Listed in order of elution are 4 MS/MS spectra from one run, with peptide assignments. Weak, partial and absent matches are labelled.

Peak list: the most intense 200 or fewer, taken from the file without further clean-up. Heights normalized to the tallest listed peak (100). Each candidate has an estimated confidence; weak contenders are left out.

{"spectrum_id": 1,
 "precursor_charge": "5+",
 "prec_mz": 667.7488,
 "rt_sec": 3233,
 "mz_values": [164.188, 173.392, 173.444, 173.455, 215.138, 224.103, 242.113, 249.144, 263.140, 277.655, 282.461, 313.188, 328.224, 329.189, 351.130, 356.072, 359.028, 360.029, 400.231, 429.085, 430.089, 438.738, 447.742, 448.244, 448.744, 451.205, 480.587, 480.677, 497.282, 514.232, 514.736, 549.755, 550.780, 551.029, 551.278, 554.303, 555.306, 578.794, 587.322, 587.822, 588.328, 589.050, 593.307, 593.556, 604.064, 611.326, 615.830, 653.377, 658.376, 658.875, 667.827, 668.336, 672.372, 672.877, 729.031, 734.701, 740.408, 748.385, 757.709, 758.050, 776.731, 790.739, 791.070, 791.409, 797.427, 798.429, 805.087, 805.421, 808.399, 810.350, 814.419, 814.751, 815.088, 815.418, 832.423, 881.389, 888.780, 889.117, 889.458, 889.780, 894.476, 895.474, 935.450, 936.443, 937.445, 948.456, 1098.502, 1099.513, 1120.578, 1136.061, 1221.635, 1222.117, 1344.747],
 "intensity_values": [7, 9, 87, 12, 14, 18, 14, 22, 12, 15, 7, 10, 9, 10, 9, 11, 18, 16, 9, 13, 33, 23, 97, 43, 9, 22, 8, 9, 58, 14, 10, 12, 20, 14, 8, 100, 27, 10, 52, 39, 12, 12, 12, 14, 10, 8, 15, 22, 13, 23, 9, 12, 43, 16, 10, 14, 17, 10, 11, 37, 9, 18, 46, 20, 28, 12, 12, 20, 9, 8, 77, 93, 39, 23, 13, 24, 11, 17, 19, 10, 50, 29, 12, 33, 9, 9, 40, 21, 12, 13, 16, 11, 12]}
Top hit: GLPGLKGHN(deam)GLQGLPGIAGHHGDQGAPGSVGPAGPR (confidence 75%)
Annotation: 329.189 y3 | 400.231 y4 | 497.282 y5 | 249.144 y5^2+ | 554.303 y6 | 277.655 y6^2+ | 653.377 y7 | 740.408 y8 | 797.427 y9 | 894.476 y10 | 447.742 y10^2+ | 587.322 b12^2+ | 615.830 b13^2+ | 672.372 b14^2+ | 790.739 b25^3+ | 814.419 b26^3+ | 438.738 y10-18^2+ | 1221.635 y27-18^2+ | 1222.117 y27-17^2+ | 224.103 int. PGS-18 | 242.113 int. PGS | 448.244 y10^2+ 13C | 448.744 y10^2+ 13C2 | 555.306 y6 13C | 587.822 b12^2+ 13C | 588.328 b12^2+ 13C2 | 672.877 b14^2+ 13C | 791.070 b25^3+ 13C | 791.409 b25^3+ 13C2 | 798.429 y9 13C | 814.751 b26^3+ 13C | 815.088 b26^3+ 13C2 | 815.418 b26^3+ 13C3 | 895.474 y10 13C

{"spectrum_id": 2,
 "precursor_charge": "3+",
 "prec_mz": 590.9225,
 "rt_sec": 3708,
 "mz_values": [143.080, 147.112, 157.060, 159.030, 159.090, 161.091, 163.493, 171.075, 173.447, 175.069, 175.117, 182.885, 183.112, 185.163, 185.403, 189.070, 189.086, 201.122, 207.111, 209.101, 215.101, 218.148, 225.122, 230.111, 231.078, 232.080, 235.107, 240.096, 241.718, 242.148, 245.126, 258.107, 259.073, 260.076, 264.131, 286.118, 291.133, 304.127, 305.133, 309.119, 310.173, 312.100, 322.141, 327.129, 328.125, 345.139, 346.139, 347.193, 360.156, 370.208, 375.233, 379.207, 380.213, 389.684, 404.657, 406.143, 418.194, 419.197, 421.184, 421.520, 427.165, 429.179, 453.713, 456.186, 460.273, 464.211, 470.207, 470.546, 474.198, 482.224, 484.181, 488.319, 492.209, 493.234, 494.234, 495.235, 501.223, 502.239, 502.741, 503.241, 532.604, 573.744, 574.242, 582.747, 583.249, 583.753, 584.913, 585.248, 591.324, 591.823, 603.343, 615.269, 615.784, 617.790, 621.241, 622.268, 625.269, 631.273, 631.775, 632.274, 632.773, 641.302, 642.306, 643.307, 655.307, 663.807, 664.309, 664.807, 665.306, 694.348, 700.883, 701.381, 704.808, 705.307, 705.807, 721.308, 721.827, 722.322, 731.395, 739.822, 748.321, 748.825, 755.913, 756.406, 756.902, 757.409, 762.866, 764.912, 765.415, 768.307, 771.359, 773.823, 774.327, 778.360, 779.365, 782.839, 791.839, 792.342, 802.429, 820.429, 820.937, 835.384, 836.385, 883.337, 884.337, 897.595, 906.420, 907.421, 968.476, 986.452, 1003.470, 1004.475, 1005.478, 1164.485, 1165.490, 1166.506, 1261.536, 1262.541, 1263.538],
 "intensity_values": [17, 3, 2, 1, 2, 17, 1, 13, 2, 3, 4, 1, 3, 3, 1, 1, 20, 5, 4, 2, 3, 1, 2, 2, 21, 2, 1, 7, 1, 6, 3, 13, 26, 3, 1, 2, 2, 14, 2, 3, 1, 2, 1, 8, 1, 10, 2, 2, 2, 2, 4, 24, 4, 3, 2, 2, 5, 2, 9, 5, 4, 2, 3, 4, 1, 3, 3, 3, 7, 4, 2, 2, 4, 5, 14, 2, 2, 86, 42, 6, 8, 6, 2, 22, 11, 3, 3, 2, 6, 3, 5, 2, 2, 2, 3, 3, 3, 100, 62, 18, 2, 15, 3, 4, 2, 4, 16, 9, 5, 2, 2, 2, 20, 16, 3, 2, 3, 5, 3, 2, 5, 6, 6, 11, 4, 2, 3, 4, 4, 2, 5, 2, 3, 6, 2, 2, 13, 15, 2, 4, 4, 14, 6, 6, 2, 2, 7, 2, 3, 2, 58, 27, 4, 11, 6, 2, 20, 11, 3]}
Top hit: STSSFPC(cm)PAGHFN(deam)GFR (confidence 99%)
Annotation: 175.117 y1 | 379.207 y3 | 494.234 y4 | 641.302 y5 | 778.360 y6 | 389.684 y6^2+ | 835.384 y7 | 418.194 y7^2+ | 906.420 y8 | 453.713 y8^2+ | 1003.470 y9 | 502.239 y9^2+ | 1164.485 y10 | 582.747 y10^2+ | 1261.536 y11 | 631.273 y11^2+ | 704.808 y12^2+ | 748.321 y13^2+ | 791.839 y14^2+ | 189.086 b2 | 986.452 y9-17 | 782.839 y14-18^2+ | 171.075 b2-18 | 258.107 b3-18 | 345.139 b4-18 | 492.209 b5-18 | 161.091 a2 | 584.913 parent-18^3+ | 157.060 int. SS-18 | 175.069 int. SS | 207.111 int. SF-28 | 231.078 int. PC(cm)-28 | 235.107 int. SF | 245.126 int. FP | 259.073 int. PC(cm) | 304.127 int. SSF-18 | 322.141 int. SSF | 406.143 int. FPC(cm) | 427.165 int. PC(cm)PA | 484.181 int. PC(cm)PAG | 621.241 int. PC(cm)PAGH | 625.269 int. PAGHFN(deam) | 232.080 int. PC(cm)-28 13C | 260.076 int. PC(cm) 13C | 305.133 int. SSF-18 13C | 346.139 b4-18 13C | 380.213 y3 13C | 495.235 y4 13C | 502.741 y9^2+ 13C | 503.241 y9^2+ 13C2 | 583.249 y10^2+ 13C | 583.753 y10^2+ 13C2 | 585.248 parent-18^3+ 13C | 631.775 y11^2+ 13C | 632.274 y11^2+ 13C2 | 632.773 y11^2+ 13C3 | 642.306 y5 13C | 705.307 y12^2+ 13C | 705.807 y12^2+ 13C2 | 748.825 y13^2+ 13C | 779.365 y6 13C | 792.342 y14^2+ 13C | 836.385 y7 13C | 907.421 y8 13C | 1004.475 y9 13C | 1005.478 y9 13C2 | 1165.490 y10 13C | 1262.541 y11 13C | 1263.538 y11 13C2

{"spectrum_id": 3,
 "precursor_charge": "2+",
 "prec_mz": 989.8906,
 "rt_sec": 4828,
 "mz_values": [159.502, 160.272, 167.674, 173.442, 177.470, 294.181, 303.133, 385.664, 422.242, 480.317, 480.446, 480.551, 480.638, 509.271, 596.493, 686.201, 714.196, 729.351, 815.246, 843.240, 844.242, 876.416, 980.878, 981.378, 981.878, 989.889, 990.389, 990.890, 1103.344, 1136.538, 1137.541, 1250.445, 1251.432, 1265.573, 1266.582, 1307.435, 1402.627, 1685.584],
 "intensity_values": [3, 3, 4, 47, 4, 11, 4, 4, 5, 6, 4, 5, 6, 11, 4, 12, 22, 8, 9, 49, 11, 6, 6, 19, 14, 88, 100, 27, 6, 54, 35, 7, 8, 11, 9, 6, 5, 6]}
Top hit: C(cm)AC(cm)S(-h2o)NHEPYFGYSGAFK (confidence 85%)
Annotation: 294.181 y2 | 422.242 y4 | 509.271 y5 | 729.351 y7 | 876.416 y8 | 1136.538 y10 | 1265.573 y11 | 1402.627 y12 | 714.196 b6 | 843.240 b7 | 1103.344 b9 | 1250.445 b10 | 1307.435 b11 | 1685.584 b15 | 686.201 a6 | 815.246 a7 | 980.878 parent-18^2+ | 981.378 parent-17^2+ | 989.889 parent^2+ | 844.242 b7 13C | 981.878 parent-17^2+ 13C | 990.389 parent^2+ 13C | 990.890 parent^2+ 13C2 | 1137.541 y10 13C | 1266.582 y11 13C

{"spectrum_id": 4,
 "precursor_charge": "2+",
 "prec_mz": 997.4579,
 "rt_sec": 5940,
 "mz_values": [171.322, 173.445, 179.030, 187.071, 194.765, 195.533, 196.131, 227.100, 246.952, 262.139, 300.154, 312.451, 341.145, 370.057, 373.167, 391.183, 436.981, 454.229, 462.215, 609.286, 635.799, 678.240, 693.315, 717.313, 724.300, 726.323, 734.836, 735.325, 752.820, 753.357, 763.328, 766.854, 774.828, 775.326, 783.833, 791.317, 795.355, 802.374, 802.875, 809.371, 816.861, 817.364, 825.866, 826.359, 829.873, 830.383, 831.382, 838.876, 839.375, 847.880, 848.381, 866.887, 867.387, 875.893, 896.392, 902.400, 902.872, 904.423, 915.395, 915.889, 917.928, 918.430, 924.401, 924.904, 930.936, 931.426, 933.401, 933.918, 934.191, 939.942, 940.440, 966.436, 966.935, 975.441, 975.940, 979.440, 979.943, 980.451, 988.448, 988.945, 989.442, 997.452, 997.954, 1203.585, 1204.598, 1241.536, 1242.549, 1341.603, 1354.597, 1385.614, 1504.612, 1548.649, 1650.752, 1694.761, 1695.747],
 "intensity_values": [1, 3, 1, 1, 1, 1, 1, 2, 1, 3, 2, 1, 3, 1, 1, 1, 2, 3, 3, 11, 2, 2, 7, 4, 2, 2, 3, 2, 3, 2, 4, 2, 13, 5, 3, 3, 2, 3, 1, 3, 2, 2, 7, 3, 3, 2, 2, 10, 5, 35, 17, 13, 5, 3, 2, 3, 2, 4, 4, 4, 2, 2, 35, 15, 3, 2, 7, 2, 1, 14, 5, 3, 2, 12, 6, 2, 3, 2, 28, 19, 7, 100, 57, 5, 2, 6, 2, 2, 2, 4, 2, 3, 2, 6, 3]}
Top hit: DAIPENLPPLTADFAEDK with a calcium ion in place of two protons (+37.947 Da); the site is not settled (confidence 90%)
Annotation: 262.139 y2 | 391.183 y3 | 462.215 y4 | 609.286 y5 | 795.355 y7 | 896.392 y8 | 1203.585 y11 | 1694.761 y15 | 847.880 y15^2+ | 904.423 y16^2+ | 939.942 y17^2+ | 187.071 b2 | 300.154 b3 | 678.240 b6 | 791.317 b7 | 1385.614 b13 | 373.167 y3-18 | 838.876 y15-18^2+ | 930.936 y17-18^2+ | 931.426 y17-17^2+ | 763.328 a7 | 988.448 parent-18^2+ | 997.452 parent^2+ | 839.375 y15-18^2+ 13C | 848.381 y15^2+ 13C | 940.440 y17^2+ 13C | 988.945 parent-18^2+ 13C | 989.442 parent-18^2+ 13C2 | 997.954 parent^2+ 13C | 1204.598 y11 13C

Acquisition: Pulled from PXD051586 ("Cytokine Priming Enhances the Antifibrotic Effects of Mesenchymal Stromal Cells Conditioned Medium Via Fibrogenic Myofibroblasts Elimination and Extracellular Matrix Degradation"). The sample was prepared from Homo sapiens. Conditioned medium concentrated on 3 kDa filters, protein quantified by Bradford, trypsin digestion; label-free LC-MS/MS on Ultimate 3000 HPLC with Orbitrap Fusion; Mascot search against human SwissProt. Experimental condition: strain: adipose-derived mesenchymal stromal cells; material: conditioned medium; treatment: none (resting); extract: proteins retained on 3 kDa filter. Digestion enzyme: trypsin. MS used: Orbitrap Fusion.